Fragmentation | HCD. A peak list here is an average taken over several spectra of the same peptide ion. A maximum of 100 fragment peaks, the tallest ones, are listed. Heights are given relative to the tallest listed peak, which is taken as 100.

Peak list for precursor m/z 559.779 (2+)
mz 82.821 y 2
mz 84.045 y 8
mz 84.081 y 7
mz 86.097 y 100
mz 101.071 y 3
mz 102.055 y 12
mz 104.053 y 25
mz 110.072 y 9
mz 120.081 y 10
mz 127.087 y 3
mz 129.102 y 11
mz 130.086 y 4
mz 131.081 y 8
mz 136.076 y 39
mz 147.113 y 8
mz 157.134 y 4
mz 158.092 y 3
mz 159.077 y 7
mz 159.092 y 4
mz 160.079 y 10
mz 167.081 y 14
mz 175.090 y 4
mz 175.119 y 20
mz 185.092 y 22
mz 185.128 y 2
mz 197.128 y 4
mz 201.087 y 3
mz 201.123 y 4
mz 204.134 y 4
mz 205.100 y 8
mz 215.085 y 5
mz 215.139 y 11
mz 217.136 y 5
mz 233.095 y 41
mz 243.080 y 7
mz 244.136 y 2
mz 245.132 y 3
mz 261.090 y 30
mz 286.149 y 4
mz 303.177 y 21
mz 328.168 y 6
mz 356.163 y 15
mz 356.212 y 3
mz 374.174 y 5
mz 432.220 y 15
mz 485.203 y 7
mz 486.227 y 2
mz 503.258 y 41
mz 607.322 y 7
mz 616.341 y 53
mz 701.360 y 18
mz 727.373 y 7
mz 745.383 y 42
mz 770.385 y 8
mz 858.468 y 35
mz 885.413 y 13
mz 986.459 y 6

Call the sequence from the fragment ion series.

The precursor has m/z 559.779 and charge 2+, which gives a neutral mass of 1117.543 Da.

y-ion ladder, read starting at the C-terminus, from H2O plus a proton (19.018):
y1 175.119: +156.101 = R
y2 303.177: +128.058 = Q
y3 432.220: +129.043 = E
y4 503.258: +71.038 = A
y5 616.341: +113.083 = L/I
y6 745.383: +129.042 = E
y7 858.468: +113.085 = L/I
Last y ion to MH+: 260.08 = a gap that may be E + M (this step gives no order)

The b ions, taken from the N-terminus, build up from a proton (1.007):
b2 261.090: +260.083 = a gap that may be E + M (this step gives no order)
b3 374.174: +113.084 = L/I

These steps get as far as (260.083 Da)LELAEQR, leaving the gaps open. Any L could be I.

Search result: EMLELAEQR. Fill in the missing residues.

EM accounts for the 260.083 gap (calc. 260.083).
Peptide mass: 1117.544 Da (calculated).

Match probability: 99%
Annotated peaks:
84.045 → imm E-18
86.097 → imm L/I
101.071 → imm Q
102.055 → a1
104.053 → imm M
157.134 → int(LA-28)
158.092 → y1-17
175.119 → y1
185.128 → int(LA)
201.087 → int(AE)
217.136 → int(ML-28)
233.095 → a2
243.080 → b2-18
245.132 → int(ML)
261.090 → b2
286.149 → y2-17
303.177 → y2
356.163 → b3-18
356.212 → int(LEL)
374.174 → b3
432.220 → y3
485.203 → b4-18
486.227 → y4-17
503.258 → y4
616.341 → y5
727.373 → y6-18
745.383 → y6
858.468 → y7